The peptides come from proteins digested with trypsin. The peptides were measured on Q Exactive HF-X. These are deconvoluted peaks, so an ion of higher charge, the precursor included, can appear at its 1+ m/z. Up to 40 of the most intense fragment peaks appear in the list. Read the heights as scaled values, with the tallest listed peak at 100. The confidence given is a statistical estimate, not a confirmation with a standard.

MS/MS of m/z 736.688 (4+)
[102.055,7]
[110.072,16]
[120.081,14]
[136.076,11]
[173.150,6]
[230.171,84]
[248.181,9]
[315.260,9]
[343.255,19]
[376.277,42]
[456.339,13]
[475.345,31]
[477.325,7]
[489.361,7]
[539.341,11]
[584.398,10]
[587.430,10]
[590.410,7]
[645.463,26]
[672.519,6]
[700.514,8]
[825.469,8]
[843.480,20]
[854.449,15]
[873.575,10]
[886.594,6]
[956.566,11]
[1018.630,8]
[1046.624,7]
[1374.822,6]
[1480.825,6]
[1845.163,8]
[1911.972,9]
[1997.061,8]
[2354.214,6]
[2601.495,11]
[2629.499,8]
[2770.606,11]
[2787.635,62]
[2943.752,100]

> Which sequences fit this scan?
1) (tmt)-LLQQEEEIK(tmt)SLTAEIDRLK(tmt) - 0.99

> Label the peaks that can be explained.
102.06 is E immonium; 230.17 is tag ion; 315.26 is a1; 343.26 is b1; 376.28 is y1; 456.34 is b2; 489.36 is y2; 584.40 is b3; 645.46 is y3; 873.58 is y5; 1374.82 is y10; 1845.16 is y12; 2601.50 is y18; 2943.75 is parent